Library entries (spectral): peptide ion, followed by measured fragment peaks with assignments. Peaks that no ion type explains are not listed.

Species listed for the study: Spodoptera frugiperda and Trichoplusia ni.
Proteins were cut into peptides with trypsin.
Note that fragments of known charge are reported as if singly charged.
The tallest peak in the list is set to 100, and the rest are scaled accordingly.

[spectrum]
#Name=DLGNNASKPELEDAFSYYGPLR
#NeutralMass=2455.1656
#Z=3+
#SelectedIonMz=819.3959
855.4366 100% "y7"
1002.5065 71% "y8"
201.1237 55% "a2"
605.3416 46% "y5"
768.4042 43% "y6"
442.2798 37% "y4"
1188.5675 35% "y10"
120.0811 32% "immonium F"
1656.7821 29% "y14"
584.2590 20% "int PELED"
1317.6130 17% "y11"
229.1185 13% "b2"
136.0755 13% "immonium Y"
175.1188 8% "y1"
655.2721 7% "b7-NH3"
357.1529 6% "int GNNA"
385.2557 5% "y3"
425.2496 5% "y4-NH3"
227.1034 5% "int PE"
216.1347 4% "int SK"
340.1891 4% "int PEL"
568.2359 4% "b6-NH3"
1639.7559 3% "y14-NH3"
1430.6844 3% "y12"
783.3652 3% "b8-NH3"
692.3302 3% "b13++"
How sure: near certain

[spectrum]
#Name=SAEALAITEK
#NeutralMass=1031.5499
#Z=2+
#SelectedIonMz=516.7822
874.4933 100% "y8"
131.0819 92% "a2"
159.0766 91% "b2"
745.4462 87% "y7"
561.3241 83% "y5"
674.4091 69% "y6"
377.2027 52% "y3"
288.1197 37% "b3"
490.2893 28% "y4"
201.0863 21% "int AE"
147.1124 11% "y1"
856.4827 9% "y8-H2O"
385.2097 8% "int AEAL"
258.1447 8% "y2-H2O"
359.1533 7% "b4"
276.1553 7% "y2"
How sure: near certain